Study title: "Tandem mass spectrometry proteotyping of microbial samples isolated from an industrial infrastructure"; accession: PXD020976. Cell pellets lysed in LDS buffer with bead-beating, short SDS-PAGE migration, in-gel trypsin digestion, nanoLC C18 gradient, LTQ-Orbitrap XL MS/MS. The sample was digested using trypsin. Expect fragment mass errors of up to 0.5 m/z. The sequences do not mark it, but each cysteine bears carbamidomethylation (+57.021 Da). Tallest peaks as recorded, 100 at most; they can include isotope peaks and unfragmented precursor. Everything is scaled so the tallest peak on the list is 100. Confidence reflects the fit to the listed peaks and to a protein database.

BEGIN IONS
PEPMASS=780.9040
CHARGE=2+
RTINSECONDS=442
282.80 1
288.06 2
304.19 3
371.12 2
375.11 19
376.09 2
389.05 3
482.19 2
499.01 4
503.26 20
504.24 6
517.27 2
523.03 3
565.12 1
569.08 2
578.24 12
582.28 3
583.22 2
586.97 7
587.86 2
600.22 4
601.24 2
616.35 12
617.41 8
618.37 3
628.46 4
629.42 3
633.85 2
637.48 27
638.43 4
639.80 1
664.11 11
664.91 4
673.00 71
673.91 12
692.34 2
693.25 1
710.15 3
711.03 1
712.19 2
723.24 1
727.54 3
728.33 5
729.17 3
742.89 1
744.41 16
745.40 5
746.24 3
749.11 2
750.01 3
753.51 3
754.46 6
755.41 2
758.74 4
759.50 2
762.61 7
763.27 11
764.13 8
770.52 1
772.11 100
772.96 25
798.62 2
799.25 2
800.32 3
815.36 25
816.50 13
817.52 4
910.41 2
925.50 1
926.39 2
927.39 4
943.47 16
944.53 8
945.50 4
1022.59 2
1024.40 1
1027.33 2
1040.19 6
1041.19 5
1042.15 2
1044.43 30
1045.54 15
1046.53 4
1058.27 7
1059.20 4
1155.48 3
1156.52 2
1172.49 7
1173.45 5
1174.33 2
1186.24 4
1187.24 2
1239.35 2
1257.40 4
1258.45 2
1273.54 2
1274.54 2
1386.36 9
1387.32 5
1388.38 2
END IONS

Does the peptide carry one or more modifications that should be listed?
None to report.

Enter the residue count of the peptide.
14 residues.

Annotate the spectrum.
b3 (288.06), y2 (304.19), y3 (375.11), y3 13C (376.09), b4 (389.05), b5-H2O (499.01), y4 (503.26), y4 13C (504.24), b5 (517.27), b6-H2O (600.22), y5 (616.35), y11²⁺ (637.48), y12²⁺ (673.00), y6 (744.41), y6 13C (745.40), precursor-H2O²⁺ (772.11), b8-H2O (799.25), b8-NH3 (800.32), y7 (815.36), y7 13C (816.50), y8-NH3 (926.39), b9-H2O (927.39), y8 (943.47), y8 13C (944.53), y9 (1044.43), y9 13C (1045.54), b10 (1058.27), b10 13C (1059.20), y10-NH3 (1155.48), y10-NH3 13C (1156.52), y10 (1172.49), y10 13C (1173.45), y11 (1273.54), y11 13C (1274.54), b13 (1386.36), b13 13C (1387.32)

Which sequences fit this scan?
SEATQTQAQLKAER
Confidence in the match: very high, 99%
Not ruled out: nothing close

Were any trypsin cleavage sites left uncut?
Cleavage did not occur after K11; the total is 1.

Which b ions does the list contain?
b3, b4, b5, b10 and b13.

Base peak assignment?
What appears at m/z 772.11 is precursor-H2O²⁺, namely the whole peptide after loss of water.

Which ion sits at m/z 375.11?
The peak at m/z 375.11 is assigned to y3, which represents the last 3 residues (AER), charge 1+.